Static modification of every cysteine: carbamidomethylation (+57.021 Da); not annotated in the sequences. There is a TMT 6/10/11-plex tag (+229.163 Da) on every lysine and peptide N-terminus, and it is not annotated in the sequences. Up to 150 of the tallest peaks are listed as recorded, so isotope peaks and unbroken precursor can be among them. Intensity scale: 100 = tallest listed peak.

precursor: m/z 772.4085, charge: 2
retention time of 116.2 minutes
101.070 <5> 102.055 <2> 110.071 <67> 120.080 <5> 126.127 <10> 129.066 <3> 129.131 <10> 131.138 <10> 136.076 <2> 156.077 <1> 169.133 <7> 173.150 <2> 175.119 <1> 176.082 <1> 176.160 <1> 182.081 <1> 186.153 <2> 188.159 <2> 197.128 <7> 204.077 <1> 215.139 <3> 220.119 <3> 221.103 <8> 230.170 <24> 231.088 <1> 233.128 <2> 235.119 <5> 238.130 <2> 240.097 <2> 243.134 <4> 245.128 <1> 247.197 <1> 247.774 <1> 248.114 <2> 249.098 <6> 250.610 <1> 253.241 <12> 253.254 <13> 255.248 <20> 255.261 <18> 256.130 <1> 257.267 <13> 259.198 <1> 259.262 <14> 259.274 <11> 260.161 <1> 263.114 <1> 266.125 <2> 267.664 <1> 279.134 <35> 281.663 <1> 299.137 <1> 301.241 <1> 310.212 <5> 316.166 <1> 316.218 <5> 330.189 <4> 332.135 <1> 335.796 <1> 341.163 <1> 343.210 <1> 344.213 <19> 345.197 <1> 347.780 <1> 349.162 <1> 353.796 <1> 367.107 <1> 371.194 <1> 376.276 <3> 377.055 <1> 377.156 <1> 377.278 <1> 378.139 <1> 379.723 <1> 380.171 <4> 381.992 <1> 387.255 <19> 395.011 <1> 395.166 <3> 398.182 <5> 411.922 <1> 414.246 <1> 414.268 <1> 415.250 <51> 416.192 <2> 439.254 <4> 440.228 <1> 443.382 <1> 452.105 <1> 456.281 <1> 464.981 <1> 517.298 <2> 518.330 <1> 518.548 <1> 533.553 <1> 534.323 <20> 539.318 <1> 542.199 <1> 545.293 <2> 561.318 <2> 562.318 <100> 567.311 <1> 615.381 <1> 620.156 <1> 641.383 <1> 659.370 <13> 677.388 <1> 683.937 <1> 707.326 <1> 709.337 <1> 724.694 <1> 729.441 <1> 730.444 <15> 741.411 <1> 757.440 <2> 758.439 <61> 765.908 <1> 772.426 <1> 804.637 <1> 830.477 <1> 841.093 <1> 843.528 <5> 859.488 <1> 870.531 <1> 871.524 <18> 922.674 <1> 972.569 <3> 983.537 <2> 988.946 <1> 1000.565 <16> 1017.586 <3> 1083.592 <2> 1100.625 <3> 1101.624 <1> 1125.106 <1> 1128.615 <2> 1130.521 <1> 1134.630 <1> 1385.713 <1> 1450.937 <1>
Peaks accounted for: 101.070 immonium Q, 102.055 immonium E, 110.071 immonium H, 120.080 immonium F, 126.127 reporter ion, 129.131 reporter ion, 131.138 reporter ion, 136.076 immonium Y, 169.133 int PV-CO, 182.081 y1, 197.128 int PV, 215.139 int IE-CO, 230.170 tag ion, 235.119 int HP, 238.130 int QH-CO, 243.134 int IE, 245.128 int FP, 266.125 int QH, 279.134 y2, 310.212 int PVI, 316.166 int AFP, 316.218 a1, 344.213 b1, 371.194 int IEQ, 377.156 int EQH-H2O, 387.255 a2, 395.166 int EQH, 398.182 y3-H2O, 415.250 b2, 416.192 y3, 439.254 int PVIE, 534.323 a3, 545.293 b3-NH3, 562.318 b3, 567.311 int PVIEQ, 659.370 b4, 730.444 a5, 741.411 b5-NH3, 758.439 b5, 843.528 a6, 871.524 b6, 972.569 a7, 983.537 b7-NH3, 1000.565 b7, 1100.625 a8, 1101.624 a8 isotope, 1128.615 b8
Peptide: NAFPVIEQHPY
How sure: 0.99
Lower-ranked matches: none in contention
Formula: C70[13C]4H107N16[15N]O19 | Precursor error: -0.6 ppm | Share of listed intensity explained: 74% | Backbone bonds with an ion: 10 of 10 | Residues whose order the peaks leave open: none

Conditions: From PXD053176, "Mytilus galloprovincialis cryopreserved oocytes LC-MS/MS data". Sample organism: Mytilus galloprovincialis. Experimental condition: material: oocytes; multiplexed conditions: seawater control, DMSO 1.5 M, ethylene glycol 1.5 M, each cryoprotectant with flash freezing or monitored slow freezing; fraction: 3. enzyme=trypsin. Spectra from LTQ Orbitrap Elite.